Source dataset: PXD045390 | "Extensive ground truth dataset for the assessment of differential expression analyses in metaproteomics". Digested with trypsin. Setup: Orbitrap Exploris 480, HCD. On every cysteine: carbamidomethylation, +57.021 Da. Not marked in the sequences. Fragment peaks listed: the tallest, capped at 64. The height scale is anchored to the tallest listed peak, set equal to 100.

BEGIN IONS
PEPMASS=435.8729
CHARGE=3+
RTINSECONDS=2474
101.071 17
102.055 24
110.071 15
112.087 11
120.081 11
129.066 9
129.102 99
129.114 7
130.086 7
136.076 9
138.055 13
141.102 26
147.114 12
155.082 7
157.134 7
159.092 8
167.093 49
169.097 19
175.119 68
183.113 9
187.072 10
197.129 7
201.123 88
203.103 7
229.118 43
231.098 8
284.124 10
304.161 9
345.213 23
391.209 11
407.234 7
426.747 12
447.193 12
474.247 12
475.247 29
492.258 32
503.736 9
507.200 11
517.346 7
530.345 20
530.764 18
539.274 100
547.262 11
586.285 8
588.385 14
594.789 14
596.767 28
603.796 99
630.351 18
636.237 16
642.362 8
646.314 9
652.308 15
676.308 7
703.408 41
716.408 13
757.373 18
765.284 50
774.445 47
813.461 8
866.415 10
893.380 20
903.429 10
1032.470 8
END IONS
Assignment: IDALKEEGCDR (firm)
Mods: only the fixed ones | Molecular formula: C52H88N16O21S | Calculated mass: 1304.6031 Da | Error: -4.7 ppm | Share of listed intensity explained: 29% | Backbone bonds with an ion: 8 of 10 | Measured neutral mass: 1304.597 Da | Stretches of unproven order: G8-D10
Interpreted peaks:
102.055: immonium E
112.087: immonium R-NH3
129.114: immonium R
175.119: y_1
201.123: a_2
229.118: b_2
391.209: b_7-H2O++
447.193: y_7++
503.736: y_8++
507.200: y_4
596.767: y_10++
636.237: y_5
765.284: y_6
893.380: y_7